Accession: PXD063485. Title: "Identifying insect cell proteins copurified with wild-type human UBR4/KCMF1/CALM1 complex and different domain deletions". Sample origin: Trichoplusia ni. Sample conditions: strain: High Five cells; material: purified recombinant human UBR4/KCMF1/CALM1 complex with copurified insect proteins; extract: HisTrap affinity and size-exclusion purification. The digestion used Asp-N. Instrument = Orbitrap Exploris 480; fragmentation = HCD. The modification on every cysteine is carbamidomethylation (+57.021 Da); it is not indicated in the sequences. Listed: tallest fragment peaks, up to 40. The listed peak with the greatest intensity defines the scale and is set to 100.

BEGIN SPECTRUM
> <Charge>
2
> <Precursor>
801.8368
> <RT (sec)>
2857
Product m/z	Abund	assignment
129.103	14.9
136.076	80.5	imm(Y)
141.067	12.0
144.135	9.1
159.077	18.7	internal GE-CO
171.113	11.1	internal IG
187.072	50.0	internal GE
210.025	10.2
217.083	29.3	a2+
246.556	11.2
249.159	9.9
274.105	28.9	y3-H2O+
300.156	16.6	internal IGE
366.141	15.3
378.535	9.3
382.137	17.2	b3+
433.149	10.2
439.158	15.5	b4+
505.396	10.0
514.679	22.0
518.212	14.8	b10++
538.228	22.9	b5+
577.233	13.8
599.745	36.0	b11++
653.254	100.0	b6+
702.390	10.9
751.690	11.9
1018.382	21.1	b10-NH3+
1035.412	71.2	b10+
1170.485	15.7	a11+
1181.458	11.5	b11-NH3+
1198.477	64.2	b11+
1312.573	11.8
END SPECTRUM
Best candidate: DEHGVDPNGNYIGES (prob. 90%)
Modified residues: none; Formula: C66H95N19O28; Explained intensity: 77%; Protein: Tubulin beta chain (LOC113508948, A0A7E5X5Y1); Position in protein: 26-40; Measured neutral mass: 1601.659 Da; Order not fixed by the main ion series: D1-H3, P7-N10, I12-S15